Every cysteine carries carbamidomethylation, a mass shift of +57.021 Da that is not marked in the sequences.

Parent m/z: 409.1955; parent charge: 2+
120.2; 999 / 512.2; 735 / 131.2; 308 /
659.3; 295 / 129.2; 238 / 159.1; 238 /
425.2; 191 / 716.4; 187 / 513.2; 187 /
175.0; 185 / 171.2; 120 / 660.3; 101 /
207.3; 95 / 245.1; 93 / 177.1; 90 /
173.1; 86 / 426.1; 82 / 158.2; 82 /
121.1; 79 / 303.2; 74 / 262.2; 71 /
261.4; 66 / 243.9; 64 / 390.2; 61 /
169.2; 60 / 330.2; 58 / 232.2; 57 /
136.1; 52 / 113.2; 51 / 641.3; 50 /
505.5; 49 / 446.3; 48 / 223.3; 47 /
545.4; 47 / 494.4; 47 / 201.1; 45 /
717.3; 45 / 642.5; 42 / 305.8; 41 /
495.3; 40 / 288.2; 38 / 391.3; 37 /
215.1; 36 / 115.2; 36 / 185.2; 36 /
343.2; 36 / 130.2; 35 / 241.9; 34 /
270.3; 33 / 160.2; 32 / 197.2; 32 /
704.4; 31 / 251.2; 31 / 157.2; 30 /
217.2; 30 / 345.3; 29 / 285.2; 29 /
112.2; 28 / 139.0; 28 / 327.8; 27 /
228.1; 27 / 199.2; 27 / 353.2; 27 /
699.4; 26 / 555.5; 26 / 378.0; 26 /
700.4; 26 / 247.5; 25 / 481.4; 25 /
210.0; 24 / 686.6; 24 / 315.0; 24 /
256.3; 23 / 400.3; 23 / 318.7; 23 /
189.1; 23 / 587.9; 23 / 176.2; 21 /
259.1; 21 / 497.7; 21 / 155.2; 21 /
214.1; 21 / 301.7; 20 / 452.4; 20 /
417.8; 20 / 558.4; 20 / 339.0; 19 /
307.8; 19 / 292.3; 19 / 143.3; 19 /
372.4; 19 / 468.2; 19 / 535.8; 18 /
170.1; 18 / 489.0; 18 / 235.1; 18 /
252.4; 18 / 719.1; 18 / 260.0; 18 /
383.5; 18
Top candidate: TGFSYSR (99%)
Modified residues: none
Chemical formula: C36H52N10O12
Monoisotopic mass: 816.3766 Da
Matched intensity: 53%
Bond coverage: 6 of 6
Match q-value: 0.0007
Observed mass: 816.376 Da
Fragment annotation:
- y1 +R, 175.0
- y2 +S, 262.2
- y3 +Y, 425.2
- y4 +S, 512.2
- y5 +F, 659.3
- y6 +G, 716.4
- b2 +TG, 159.1
- y2-NH3, 245.1
- b3-H2O, 288.2
- a2, 131.2
- immonium F, 120.2
- immonium Y, 136.1
- y4 iso1, 513.2
- y5 iso1, 660.3
- y6 iso1, 717.3

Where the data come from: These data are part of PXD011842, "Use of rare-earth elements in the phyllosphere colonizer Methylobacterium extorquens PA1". Material from Methylorubrum extorquens PA1 was analysed. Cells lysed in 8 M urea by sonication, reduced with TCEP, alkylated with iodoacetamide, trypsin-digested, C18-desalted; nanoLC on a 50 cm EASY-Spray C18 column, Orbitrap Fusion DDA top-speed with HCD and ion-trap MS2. Experimental condition: strain: PA1; material: bacterial cells. The proteins had been digested by trypsin. Acquisition: HCD on Orbitrap Fusion. The fragment scans are low resolution (about ±0.5 m/z).